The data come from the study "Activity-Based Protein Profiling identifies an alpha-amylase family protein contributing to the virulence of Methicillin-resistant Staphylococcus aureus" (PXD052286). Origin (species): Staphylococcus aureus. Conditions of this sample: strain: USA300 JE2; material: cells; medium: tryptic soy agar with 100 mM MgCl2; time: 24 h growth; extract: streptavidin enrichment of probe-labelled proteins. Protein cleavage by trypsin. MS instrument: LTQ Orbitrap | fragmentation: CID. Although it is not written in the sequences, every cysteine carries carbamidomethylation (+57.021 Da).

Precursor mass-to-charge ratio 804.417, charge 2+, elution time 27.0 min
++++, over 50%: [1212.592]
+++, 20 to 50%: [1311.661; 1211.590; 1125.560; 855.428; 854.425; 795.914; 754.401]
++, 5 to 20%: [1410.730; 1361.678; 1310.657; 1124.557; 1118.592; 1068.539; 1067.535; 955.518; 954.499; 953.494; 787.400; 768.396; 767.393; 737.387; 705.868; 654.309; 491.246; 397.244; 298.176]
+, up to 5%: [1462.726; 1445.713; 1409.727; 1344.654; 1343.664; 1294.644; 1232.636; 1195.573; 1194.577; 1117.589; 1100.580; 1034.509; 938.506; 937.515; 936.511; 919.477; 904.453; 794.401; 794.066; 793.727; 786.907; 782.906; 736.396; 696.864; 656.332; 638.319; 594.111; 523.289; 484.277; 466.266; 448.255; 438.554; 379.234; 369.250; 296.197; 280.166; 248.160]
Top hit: TPVVSGNVSLYNETK (0.99)
Mods: none | Share of listed intensity explained: 32% | Cleavages seen: 11 of 14 | Taxon: Staphylococcus aureus | Precursor neutral mass: 1606.819 Da | Order taken from the database: T1-P2, N12-E13, T14-K15
Labelled peaks:
1211.590	y11
854.425	y7
1124.557	y10
654.309	y5
397.244	b4
491.246	y4
1310.657	y12
737.387	b8-NH3
298.176	b3
953.494	y8
767.393	y6
1067.535	y9
484.277	b5
369.250	a4
466.266	b5-H2O
280.166	b3-H2O
936.511	b10-H2O
1117.589	b11
296.197	internal PVV
736.396	b8-H2O
638.319	b7-NH3
1409.727	y13
379.234	b4-H2O
523.289	b6-H2O
248.160	y2